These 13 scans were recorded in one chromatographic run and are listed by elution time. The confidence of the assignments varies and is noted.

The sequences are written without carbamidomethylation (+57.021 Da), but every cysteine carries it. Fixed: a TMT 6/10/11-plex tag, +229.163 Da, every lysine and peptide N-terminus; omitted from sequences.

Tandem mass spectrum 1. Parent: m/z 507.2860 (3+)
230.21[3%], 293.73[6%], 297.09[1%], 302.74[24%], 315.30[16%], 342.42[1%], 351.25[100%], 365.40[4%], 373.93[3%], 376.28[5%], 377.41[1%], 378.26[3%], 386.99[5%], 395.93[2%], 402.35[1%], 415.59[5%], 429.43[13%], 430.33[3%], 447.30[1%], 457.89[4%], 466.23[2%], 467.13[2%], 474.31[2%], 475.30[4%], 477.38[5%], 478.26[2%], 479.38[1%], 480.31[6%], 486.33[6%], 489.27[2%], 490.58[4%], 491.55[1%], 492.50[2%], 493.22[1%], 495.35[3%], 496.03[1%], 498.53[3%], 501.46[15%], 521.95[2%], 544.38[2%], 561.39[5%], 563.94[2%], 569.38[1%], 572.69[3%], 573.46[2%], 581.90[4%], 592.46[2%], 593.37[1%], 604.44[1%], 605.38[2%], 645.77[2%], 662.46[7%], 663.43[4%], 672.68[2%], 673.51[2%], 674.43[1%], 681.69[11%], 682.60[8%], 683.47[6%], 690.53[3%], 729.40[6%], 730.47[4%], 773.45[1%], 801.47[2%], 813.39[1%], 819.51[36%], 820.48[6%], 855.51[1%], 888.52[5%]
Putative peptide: SLRN[+0.9840]EEANK (prob. 98%)
Theoretical neutral mass: 1518.8408 Da | Bonds covered: 4 of 8
Interpreted peaks:
- b4^2+, 351.25
- y1, 376.28
- y1 isotope, 377.41
- b6^2+, 480.31
- parent-H2O^3+, 501.46
- y3, 561.39
- y4, 690.53
- y5, 819.51
- y5 isotope, 820.48

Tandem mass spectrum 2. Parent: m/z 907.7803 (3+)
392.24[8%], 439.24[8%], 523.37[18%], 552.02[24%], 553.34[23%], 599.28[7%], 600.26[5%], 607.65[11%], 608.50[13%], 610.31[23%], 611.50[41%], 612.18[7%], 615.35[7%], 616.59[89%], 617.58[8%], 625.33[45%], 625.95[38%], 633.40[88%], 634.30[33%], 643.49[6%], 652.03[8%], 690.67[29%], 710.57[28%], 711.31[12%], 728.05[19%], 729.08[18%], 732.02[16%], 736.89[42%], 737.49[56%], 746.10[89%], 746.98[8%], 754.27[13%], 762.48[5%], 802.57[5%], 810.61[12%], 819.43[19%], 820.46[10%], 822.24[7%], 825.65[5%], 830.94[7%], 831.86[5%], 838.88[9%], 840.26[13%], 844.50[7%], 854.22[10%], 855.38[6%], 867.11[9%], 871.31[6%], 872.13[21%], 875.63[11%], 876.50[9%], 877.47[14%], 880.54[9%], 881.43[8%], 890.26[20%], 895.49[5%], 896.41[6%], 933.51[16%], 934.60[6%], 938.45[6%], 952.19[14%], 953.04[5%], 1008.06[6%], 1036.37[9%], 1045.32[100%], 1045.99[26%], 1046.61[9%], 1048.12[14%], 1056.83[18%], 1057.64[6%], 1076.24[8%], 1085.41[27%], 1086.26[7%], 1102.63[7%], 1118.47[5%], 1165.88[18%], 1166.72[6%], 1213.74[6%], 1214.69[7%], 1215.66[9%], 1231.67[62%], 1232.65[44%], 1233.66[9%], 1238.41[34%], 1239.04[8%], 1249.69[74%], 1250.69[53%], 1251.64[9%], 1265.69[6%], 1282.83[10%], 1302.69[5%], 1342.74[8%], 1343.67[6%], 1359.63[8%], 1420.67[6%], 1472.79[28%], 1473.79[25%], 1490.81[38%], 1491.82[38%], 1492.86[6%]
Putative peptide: unassigned

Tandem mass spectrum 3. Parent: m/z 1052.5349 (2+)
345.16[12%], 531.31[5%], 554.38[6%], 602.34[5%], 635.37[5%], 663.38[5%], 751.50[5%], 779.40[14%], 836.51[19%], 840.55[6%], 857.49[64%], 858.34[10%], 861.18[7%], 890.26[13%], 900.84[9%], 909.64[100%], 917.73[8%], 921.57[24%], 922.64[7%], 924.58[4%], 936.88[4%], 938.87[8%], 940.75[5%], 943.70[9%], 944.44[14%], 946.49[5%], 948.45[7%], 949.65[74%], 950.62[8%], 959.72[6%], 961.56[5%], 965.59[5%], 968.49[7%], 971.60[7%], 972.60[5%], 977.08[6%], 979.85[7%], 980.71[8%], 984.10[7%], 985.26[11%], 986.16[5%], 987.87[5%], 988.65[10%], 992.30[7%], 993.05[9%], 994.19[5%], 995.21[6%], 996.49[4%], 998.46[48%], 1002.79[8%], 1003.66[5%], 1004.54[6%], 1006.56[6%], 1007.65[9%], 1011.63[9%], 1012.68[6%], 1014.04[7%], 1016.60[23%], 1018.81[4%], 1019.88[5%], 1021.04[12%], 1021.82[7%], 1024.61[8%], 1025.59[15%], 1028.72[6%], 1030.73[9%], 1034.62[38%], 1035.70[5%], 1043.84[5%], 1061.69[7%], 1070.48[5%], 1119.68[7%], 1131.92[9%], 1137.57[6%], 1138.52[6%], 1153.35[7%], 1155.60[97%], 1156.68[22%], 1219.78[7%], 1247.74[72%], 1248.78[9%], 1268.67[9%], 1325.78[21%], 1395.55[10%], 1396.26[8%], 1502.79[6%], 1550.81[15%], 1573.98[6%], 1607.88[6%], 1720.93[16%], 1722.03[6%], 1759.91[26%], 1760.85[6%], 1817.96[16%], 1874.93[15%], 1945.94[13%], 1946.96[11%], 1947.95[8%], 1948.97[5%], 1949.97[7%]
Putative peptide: GPP[+15.9949]GPQGLP[+15.9949]GQPGTAGEP[+15.9949]GR (prob. 75%)
Interpreted peaks:
- y3, 345.16
- y5, 531.31
- b4, 554.38
- y6, 602.34
- y14^2+, 663.38
- a6, 751.50
- b6, 779.40
- b7, 836.51
- y9-NH3, 840.55
- y9, 857.49
- y9 isotope, 858.34
- y19^2+, 909.64
- a8, 921.57
- b8, 949.65
- b8 isotope, 950.62
- y10-NH3, 968.49
- y11-H2O, 1024.61
- y11-NH3, 1025.59
- a9, 1034.62
- b10, 1119.68
- y12-H2O, 1137.57
- y12-NH3, 1138.52
- y12, 1155.60
- y12 isotope, 1156.68
- a11, 1219.78
- b11, 1247.74
- b11 isotope, 1248.78
- y13, 1268.67
- y14, 1325.78
- b14, 1502.79
- y16, 1550.81
- b15, 1573.98
- y17, 1607.88
- y18, 1720.93
- y18 isotope, 1722.03
- b17, 1759.91
- b17 isotope, 1760.85
- y19, 1817.96

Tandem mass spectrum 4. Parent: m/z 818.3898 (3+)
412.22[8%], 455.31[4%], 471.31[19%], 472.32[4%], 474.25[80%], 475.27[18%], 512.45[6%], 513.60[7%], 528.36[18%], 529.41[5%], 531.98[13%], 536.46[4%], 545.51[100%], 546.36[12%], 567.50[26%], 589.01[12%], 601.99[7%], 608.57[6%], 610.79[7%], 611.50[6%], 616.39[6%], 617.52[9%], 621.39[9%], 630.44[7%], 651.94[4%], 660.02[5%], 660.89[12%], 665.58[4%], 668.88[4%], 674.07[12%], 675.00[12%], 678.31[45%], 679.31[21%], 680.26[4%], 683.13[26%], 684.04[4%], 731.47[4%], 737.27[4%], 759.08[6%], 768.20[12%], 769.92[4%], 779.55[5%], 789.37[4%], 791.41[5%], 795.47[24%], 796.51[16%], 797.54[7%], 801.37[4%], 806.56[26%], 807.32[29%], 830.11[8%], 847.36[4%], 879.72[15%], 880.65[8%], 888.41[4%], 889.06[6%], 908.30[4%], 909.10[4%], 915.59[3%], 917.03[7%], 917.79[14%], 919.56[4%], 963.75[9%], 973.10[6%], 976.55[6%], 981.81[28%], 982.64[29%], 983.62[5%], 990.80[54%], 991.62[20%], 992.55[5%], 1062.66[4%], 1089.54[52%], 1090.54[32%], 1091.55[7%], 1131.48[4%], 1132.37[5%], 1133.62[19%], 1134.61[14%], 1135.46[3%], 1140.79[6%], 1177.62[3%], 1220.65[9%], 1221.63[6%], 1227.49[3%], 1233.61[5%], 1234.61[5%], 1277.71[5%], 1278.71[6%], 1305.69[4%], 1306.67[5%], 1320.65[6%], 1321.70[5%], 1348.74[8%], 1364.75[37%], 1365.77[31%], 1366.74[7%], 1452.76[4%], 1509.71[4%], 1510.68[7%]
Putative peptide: GP[+15.9949]AGPP[+15.9949]GPP[+15.9949]GASGSP[+15.9949]GLQGM[+15.9949]P[+15.9949]GER (prob. 50%) or GP[+15.9949]AGPP[+15.9949]GP[+15.9949]PGASGSP[+15.9949]GLQGM[+15.9949]P[+15.9949]GER (prob. 10%) or GPAGP[+15.9949]P[+15.9949]GPP[+15.9949]GASGSP[+15.9949]GLQGM[+15.9949]P[+15.9949]GER (prob. 5%)
Too few site-determining ions to place the modification firmly.
Interpreted peaks (first sequence):
- b3, 471.31
- b3 isotope, 472.32
- y4, 474.25
- y4 isotope, 475.27
- b4, 528.36
- b4 isotope, 529.41
- b10^2+, 531.98
- y10^2+, 545.51
- b11^2+, 567.50
- y11^2+, 589.01
- y12^2+, 617.52
- y5, 621.39
- y13^2+, 660.89
- b14-H2O^2+, 674.07
- y6, 678.31
- y6 isotope, 679.31
- b14^2+, 683.13
- b16^2+, 768.20
- y7-NH3, 789.37
- b7, 795.47
- y17^2+, 830.11
- b18-H2O^2+, 879.72
- b19^2+, 917.03
- y8, 919.56
- y20^2+, 963.75
- y9, 976.55
- b20^2+, 990.80
- b10, 1062.66
- y10, 1089.54
- y10 isotope, 1090.54
- b11, 1133.62
- b11 isotope, 1134.61
- b12, 1220.65
- b12 isotope, 1221.63
- y12, 1233.61
- y12 isotope, 1234.61
- b13, 1277.71
- y13, 1320.65
- y13 isotope, 1321.70
- b14, 1364.75
- b14 isotope, 1365.77

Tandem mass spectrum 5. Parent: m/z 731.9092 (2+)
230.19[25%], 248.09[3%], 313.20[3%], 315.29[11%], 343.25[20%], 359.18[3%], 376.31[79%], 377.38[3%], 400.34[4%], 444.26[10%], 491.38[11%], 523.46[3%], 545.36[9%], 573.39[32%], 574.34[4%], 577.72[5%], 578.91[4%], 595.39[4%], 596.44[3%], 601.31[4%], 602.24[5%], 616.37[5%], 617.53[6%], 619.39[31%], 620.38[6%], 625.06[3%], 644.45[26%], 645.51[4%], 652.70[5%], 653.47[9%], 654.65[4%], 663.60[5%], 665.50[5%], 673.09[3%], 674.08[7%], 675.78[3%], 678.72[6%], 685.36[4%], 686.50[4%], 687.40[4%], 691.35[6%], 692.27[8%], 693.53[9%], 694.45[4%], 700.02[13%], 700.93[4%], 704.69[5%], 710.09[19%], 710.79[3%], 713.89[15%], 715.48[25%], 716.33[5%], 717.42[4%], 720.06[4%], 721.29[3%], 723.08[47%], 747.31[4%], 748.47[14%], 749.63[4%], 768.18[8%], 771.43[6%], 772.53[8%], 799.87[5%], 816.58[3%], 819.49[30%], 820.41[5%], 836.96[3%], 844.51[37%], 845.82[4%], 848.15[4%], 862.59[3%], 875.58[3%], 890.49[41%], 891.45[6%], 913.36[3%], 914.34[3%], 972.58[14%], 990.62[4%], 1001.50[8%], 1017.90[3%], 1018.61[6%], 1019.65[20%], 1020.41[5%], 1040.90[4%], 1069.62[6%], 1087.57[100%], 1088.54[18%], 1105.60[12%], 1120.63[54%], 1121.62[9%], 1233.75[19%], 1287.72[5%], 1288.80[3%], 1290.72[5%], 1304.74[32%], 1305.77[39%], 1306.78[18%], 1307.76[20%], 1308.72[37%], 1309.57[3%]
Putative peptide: LTEAAEQN[+0.9840]K (prob. 99%)
Theoretical neutral mass: 1461.8081 Da | Bonds covered: 8 of 8
Interpreted peaks:
- a1, 315.29
- b1, 343.25
- y1, 376.31
- y1 isotope, 377.38
- b2, 444.26
- y2, 491.38
- a3, 545.36
- b3, 573.39
- b3 isotope, 574.34
- y3, 619.39
- y3 isotope, 620.38
- b4, 644.45
- b4 isotope, 645.51
- b5, 715.48
- b5 isotope, 716.33
- parent-H2O^2+, 723.08
- y4, 748.47
- y4 isotope, 749.63
- y5, 819.49
- y5 isotope, 820.41
- b6, 844.51
- y6, 890.49
- y6 isotope, 891.45
- b7, 972.58
- y7-H2O, 1001.50
- y7, 1019.65
- b8-H2O, 1069.62
- b8, 1087.57
- b8 isotope, 1088.54
- y8, 1120.63
- y8 isotope, 1121.62

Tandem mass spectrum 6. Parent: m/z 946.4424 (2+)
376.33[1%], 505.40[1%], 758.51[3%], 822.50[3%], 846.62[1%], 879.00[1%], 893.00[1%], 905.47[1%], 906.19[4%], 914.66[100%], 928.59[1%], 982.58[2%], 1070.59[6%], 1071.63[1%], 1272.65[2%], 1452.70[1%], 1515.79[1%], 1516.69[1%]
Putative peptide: M[+15.9949]NESDAW[+31.9898]FEEK (prob. 40%)
Interpreted peaks:
- y1, 376.33
- y2, 505.40
- y10^2+, 758.51
- b5, 822.50
- y5-NH3, 982.58
- y6, 1070.59
- y6 isotope, 1071.63
- y8, 1272.65
- y10, 1515.79
- b10, 1516.69

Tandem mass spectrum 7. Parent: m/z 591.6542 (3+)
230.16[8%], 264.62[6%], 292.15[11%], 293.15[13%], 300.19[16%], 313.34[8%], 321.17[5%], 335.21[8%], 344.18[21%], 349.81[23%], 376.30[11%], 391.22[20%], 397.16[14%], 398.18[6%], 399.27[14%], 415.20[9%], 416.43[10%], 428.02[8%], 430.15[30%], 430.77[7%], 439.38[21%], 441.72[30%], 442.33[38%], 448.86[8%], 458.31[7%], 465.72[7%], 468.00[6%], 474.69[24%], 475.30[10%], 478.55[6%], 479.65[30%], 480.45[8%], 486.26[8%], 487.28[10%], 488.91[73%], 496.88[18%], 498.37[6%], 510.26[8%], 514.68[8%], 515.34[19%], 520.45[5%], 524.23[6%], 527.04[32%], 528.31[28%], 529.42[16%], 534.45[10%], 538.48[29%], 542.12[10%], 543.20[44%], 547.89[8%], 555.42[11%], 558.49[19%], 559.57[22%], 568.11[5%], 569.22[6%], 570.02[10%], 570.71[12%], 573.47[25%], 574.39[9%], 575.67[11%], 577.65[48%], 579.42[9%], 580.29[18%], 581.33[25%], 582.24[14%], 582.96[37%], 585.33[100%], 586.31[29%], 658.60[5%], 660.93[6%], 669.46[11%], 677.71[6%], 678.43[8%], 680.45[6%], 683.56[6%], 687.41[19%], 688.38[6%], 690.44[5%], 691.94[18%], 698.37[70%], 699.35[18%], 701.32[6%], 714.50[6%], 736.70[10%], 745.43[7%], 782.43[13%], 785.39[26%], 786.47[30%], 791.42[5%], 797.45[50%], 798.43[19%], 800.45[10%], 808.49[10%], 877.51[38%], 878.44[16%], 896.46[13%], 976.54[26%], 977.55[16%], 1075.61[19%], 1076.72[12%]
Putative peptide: DLGATW[+3.9949]VVLGHSER (prob. 90%)
Theoretical neutral mass: 1771.9420 Da | Bonds covered: 9 of 13
Interpreted peaks:
- y4^2+, 264.62
- y6^2+, 349.81
- y3, 391.22
- y7^2+, 399.27
- y8^2+, 448.86
- b2, 458.31
- b7^2+, 488.91
- y4-H2O, 510.26
- b3, 515.34
- y4, 528.31
- b8^2+, 538.48
- y5, 585.33
- y12^2+, 658.60
- y6-H2O, 680.45
- b5, 687.41
- b5 isotope, 688.38
- b11^2+, 691.94
- y6, 698.37
- y6 isotope, 699.35
- y7, 797.45
- y7 isotope, 798.43
- b6, 877.51
- b6 isotope, 878.44
- y8, 896.46
- b7, 976.54
- b7 isotope, 977.55
- b8, 1075.61
- b8 isotope, 1076.72

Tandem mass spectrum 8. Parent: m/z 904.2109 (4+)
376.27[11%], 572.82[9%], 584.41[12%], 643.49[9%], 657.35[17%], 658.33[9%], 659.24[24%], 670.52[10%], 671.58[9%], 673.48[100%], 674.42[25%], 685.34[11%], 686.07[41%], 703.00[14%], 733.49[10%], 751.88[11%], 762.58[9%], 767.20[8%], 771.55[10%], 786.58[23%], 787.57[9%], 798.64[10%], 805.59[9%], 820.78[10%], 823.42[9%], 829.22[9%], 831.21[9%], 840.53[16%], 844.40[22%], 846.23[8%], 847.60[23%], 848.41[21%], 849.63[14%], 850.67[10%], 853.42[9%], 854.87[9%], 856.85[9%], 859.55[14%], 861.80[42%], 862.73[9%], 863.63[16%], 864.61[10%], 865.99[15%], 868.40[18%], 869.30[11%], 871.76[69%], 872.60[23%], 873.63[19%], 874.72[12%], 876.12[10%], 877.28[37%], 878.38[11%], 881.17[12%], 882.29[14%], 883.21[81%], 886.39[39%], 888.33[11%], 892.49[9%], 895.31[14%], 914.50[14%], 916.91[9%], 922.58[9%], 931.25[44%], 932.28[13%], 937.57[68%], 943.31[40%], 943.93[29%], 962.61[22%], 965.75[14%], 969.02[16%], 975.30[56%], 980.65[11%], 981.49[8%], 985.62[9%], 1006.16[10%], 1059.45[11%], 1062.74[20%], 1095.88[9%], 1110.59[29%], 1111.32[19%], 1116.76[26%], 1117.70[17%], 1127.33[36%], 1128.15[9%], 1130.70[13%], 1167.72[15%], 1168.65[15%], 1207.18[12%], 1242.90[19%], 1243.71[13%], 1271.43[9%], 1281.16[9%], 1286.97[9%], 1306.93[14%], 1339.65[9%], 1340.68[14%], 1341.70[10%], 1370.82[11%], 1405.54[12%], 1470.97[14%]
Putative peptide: KVEETVATSEM[+15.9949]DESLECAGAQSLPAEK isolated at M+1 (prob. 98%)
Theoretical neutral mass: 3611.8155 Da | Bonds covered: 15 of 26
Interpreted peaks:
- y1, 376.27
- b8^2+, 659.24
- y4, 673.48
- y4 isotope, 674.42
- b10^2+, 767.20
- y5, 786.58
- b11^2+, 840.53
- b13^2+, 962.61
- b14^2+, 1006.16
- b15^2+, 1062.74
- b16^2+, 1127.33
- b17^2+, 1207.18
- b18^2+, 1242.90
- b19^2+, 1271.43
- b20^2+, 1306.93
- b21^2+, 1370.82
- b23^2+, 1470.97

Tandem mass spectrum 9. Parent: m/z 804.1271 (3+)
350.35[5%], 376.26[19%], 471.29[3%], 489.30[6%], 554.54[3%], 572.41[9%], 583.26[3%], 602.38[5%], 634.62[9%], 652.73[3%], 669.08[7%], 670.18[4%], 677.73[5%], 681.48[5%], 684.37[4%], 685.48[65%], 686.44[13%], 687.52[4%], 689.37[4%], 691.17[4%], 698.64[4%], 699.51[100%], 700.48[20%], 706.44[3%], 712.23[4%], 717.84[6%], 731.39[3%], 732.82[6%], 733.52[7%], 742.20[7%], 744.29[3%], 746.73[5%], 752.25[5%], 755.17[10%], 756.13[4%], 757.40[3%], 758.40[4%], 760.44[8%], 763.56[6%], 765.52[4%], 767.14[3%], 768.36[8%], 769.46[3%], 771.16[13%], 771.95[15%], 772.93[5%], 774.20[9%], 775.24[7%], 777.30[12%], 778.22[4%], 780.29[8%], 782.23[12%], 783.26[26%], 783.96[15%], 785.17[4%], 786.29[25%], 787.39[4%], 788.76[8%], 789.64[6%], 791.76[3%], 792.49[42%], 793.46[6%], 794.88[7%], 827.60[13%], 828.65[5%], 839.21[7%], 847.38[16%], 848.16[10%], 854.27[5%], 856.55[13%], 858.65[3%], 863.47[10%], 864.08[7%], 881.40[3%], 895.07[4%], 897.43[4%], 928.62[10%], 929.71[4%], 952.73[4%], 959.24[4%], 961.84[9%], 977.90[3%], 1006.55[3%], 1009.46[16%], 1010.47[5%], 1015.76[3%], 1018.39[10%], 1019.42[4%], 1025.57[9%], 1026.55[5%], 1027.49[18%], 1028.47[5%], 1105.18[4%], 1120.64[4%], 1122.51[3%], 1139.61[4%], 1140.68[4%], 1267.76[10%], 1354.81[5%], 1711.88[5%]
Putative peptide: IQTLPN[+0.9840]QNQSQTQPLLK (prob. 90%)
Theoretical neutral mass: 2409.3633 Da | Bonds covered: 13 of 16
Interpreted peaks:
- y1, 376.26
- b2, 471.29
- y2, 489.30
- b3 or y8^2+, 572.41
- y3, 602.38
- b9^2+, 634.62
- y4-H2O, 681.48
- b4, 685.48
- b4 isotope, 686.44
- y4, 699.51
- y4 isotope, 700.48
- y11^2+, 757.40
- b5-NH3, 765.52
- b12^2+, 792.49
- y5, 827.60
- y5 isotope, 828.65
- b13-H2O^2+, 847.38
- b13^2+, 856.55
- y13^2+, 863.47
- y6, 928.62
- y6 isotope, 929.71
- b15^2+ or y15-H2O^2+, 961.84
- b16^2+, 1018.39
- b7, 1025.57
- b7 isotope, 1026.55
- b8, 1139.61
- b8 isotope, 1140.68
- b9, 1267.76
- b10, 1354.81
- b13, 1711.88

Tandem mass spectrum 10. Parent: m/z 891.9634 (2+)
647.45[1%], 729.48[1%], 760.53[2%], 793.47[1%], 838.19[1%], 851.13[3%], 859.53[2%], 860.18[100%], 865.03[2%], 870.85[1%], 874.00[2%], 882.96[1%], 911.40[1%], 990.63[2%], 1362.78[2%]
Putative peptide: GIGW[+3.9949]LTEGSVEVM[+15.9949]R (prob. 35%)
Interpreted peaks:
- b4, 647.45
- b5, 760.53
- b7, 990.63
- b11, 1362.78

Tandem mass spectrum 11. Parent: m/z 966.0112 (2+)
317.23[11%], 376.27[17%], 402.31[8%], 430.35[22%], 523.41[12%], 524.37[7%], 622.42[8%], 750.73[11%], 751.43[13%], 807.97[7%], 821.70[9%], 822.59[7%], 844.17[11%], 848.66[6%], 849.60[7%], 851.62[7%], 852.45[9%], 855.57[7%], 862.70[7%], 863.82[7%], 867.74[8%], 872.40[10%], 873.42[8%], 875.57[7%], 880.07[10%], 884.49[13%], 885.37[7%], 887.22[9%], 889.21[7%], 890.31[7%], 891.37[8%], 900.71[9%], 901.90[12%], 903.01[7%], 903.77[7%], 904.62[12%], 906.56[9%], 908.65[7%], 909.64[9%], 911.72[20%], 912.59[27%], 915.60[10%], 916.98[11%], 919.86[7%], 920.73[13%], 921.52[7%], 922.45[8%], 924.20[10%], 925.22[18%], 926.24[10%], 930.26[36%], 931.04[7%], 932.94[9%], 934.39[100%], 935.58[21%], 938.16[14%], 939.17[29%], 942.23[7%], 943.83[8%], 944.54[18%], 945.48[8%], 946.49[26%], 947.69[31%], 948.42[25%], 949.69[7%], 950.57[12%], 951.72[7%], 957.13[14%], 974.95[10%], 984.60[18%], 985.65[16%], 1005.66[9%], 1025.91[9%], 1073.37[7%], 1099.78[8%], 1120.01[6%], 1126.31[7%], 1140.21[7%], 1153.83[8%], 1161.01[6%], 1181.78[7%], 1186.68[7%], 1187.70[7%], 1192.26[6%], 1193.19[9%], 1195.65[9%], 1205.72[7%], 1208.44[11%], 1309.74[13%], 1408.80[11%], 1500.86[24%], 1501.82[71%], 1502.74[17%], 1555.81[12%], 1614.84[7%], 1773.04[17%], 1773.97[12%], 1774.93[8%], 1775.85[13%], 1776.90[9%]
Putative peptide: SLPGCSDYAQVFK isolated at M+1 (prob. 60%) or SLPGCSDYAQ[+0.9840]VFK (prob. 30%)
The extra dalton could be deamidation or an isotope peak.
Interpreted peaks (first sequence):
- b1, 317.23
- y1, 376.27
- a2, 402.31
- b2, 430.35
- y2, 523.41
- y3, 622.42
- b7, 946.49
- y6, 984.60
- y8, 1186.68
- y11, 1500.86

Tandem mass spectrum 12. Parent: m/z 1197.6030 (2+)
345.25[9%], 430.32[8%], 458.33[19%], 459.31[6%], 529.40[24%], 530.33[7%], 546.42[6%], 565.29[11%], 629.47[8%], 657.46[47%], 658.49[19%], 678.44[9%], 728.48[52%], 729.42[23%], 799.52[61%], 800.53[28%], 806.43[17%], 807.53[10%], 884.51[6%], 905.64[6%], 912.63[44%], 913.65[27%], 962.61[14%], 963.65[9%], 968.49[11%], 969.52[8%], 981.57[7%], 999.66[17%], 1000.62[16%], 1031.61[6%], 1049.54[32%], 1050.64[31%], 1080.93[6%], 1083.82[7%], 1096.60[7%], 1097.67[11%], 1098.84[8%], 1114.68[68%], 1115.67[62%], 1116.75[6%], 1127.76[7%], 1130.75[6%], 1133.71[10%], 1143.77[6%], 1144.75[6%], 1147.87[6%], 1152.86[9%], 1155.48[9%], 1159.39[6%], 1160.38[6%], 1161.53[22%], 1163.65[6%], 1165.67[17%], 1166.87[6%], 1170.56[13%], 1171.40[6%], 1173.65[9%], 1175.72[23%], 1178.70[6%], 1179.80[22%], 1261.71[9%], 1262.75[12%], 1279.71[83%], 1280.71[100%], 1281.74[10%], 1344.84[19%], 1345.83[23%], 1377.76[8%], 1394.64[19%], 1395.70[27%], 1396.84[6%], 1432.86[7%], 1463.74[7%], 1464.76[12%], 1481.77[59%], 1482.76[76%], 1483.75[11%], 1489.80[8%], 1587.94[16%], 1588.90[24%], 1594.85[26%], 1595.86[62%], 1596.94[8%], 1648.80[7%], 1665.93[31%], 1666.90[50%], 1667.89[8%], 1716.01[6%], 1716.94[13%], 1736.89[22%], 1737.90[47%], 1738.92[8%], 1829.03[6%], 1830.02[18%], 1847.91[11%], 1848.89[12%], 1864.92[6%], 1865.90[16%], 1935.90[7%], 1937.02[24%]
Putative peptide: DLAQAALSDTESGVQLSSSER isolated at M+1 (prob. 99%)
Theoretical neutral mass: 2392.1921 Da | Bonds covered: 16 of 20
Interpreted peaks:
- b1, 345.25
- a2, 430.32
- b2, 458.33
- b2 isotope, 459.31
- b3, 529.40
- b3 isotope, 530.33
- y5, 565.29
- a4, 629.47
- b4, 657.46
- b4 isotope, 658.49
- y6, 678.44
- b5, 728.48
- b5 isotope, 729.42
- b6, 799.52
- b6 isotope, 800.53
- y7, 806.43
- y7 isotope, 807.53
- a7, 884.51
- y8, 905.64
- b7, 912.63
- b7 isotope, 913.65
- y9, 962.61
- y9 isotope, 963.65
- y19^2+, 968.49
- b8-H2O, 981.57
- b8, 999.66
- y10-H2O, 1031.61
- y10, 1049.54
- b9-H2O, 1096.60
- b9-NH3, 1097.67
- b9-NH3 isotope, 1098.84
- b9, 1114.68
- y11-NH3, 1161.53
- y11, 1178.70
- y12-H2O, 1261.71
- y12-NH3, 1262.75
- y12, 1279.71
- b11, 1344.84
- y13-NH3, 1377.76
- y13, 1394.64
- y14-H2O, 1463.74
- y14-NH3, 1464.76
- y14, 1481.77
- b14, 1587.94
- y15, 1594.85
- y16-NH3, 1648.80
- y16, 1665.93
- b15, 1716.01
- y17, 1736.89
- b16, 1829.03
- y18-NH3, 1847.91
- y18-NH3 isotope, 1848.89
- y18, 1864.92
- y19, 1935.90

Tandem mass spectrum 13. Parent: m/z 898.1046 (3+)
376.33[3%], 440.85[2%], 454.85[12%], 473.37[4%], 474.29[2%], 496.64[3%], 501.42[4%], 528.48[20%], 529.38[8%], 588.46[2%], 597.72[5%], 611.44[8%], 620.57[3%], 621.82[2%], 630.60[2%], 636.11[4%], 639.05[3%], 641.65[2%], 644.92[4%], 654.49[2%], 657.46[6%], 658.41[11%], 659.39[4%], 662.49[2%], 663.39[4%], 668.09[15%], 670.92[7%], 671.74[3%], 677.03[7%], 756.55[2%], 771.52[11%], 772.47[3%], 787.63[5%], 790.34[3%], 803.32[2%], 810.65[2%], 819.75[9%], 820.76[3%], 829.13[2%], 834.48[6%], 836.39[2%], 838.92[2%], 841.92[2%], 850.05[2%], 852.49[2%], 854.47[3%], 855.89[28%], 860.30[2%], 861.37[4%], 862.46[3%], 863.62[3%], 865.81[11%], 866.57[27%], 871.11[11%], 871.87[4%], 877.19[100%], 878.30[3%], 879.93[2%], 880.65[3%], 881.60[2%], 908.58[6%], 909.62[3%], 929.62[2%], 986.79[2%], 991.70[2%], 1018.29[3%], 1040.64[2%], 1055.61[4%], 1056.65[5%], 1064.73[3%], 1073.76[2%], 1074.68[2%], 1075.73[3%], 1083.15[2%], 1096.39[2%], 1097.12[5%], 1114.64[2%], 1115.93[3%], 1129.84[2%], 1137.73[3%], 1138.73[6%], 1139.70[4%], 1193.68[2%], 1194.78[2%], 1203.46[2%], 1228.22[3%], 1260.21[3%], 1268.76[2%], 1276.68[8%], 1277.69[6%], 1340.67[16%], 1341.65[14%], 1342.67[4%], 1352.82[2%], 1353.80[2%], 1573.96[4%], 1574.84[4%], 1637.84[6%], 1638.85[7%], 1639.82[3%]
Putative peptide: LADELHM[+15.9949]PSLPEM[+31.9898]MFGDNVLR (prob. 50%) or LADELHM[+15.9949]PSLPEMM[+31.9898]FGDNVLR (prob. 35%)
Too few site-determining ions to place the modification firmly.
Interpreted peaks (first sequence):
- b6^2+, 454.85
- b7^2+, 528.48
- b4, 658.41
- b4 isotope, 659.39
- b10-H2O^2+, 668.09
- y11^2+, 670.92
- b10^2+, 677.03
- b5, 771.52
- b5 isotope, 772.47
- y14^2+, 819.75
- b6, 908.58
- b6 isotope, 909.62
- b7, 1055.61
- y11, 1340.67
- y11 isotope, 1341.65
- b10, 1352.82
- y14, 1637.84
- y14 isotope, 1638.85

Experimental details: The sample is from Mus musculus. Enzyme used for proteolysis: trypsin. Acquired on Orbitrap Fusion Lumos with CID. Fragment m/z values are accurate only to about 0.5.